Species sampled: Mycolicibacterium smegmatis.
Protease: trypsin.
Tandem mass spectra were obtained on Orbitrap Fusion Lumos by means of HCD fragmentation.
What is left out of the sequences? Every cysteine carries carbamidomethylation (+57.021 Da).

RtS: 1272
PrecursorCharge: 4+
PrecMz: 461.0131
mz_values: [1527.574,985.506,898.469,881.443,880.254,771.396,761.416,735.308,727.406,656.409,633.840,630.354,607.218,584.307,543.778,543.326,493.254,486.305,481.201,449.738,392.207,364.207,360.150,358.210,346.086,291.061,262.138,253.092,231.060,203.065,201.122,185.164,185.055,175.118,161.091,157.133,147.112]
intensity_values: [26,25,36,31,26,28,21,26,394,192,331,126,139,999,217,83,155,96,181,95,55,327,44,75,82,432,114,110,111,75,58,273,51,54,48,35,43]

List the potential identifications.
AVKPFLVTSGNPPTKER
How sure: 0.99
Alternatives: -

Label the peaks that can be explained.
175.118 -> y(1), 201.122 -> internal-VT, 358.210 -> internal-PFL, 360.150 -> internal-TSGN, 364.207 -> y(6)^2+, 449.738 -> y(8)^2+, 486.305 -> internal-KPFL, 493.254 -> y(9)^2+, 543.326 -> b(5), 543.778 -> y(10)^2+, 584.307 -> y(11)-H2O^2+, 630.354 -> y(5), 656.409 -> b(6), 727.406 -> y(6), 881.443 -> y(8)-NH3, 898.469 -> y(8), 985.506 -> y(9)

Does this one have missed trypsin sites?
1, namely after K15.

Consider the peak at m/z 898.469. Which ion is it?
m/z 898.469 is assigned as y(8), that is, the last 8 residues (GNPPTKER), charge 1+.

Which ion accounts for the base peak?
m/z 584.307 corresponds to y(11)-H2O^2+, i.e. the last 11 residues (VTSGNPPTKER), charge 2+ after loss of water.

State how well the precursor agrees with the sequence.
Theoretical m/z 461.0124; mass error +1.4 ppm.